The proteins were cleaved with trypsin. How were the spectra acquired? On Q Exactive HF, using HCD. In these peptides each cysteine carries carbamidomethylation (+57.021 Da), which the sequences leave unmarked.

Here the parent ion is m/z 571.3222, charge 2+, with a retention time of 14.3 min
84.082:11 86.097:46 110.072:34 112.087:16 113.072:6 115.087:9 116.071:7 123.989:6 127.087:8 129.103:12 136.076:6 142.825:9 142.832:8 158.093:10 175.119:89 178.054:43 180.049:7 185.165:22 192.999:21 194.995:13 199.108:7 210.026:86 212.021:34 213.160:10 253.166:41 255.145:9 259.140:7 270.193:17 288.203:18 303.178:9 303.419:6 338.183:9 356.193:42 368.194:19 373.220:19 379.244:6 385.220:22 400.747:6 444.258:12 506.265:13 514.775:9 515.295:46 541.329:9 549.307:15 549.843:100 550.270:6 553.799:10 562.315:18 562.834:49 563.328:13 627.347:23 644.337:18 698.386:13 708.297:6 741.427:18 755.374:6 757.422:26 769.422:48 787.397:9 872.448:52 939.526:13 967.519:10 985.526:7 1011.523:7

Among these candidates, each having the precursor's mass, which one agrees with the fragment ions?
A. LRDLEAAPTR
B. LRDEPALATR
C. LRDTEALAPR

A, peptide LRDLEAAPTR.

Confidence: confident, 99%
Identified fragments: 86.097 (imm(L/I)), 112.087 (imm(R-NH3)), 158.093 (y1-NH3), 175.119 (y1), 199.108 (internal PT), 253.166 (b2-NH3), 259.140 (y2-NH3), 270.193 (b2), 356.193 (y3-NH3), 368.194 (b3-NH3), 373.220 (y3), 385.220 (b3), 444.258 (y4), 506.265 (y9-NH3++), 514.775 (y9++), 515.295 (y5), 562.315 (parent-H2O++), 627.347 (b5), 644.337 (y6), 698.386 (b6), 741.427 (a7), 757.422 (y7), 769.422 (b7), 872.448 (y8), 939.526 (a9), 967.519 (b9), 1011.523 (y9-NH3)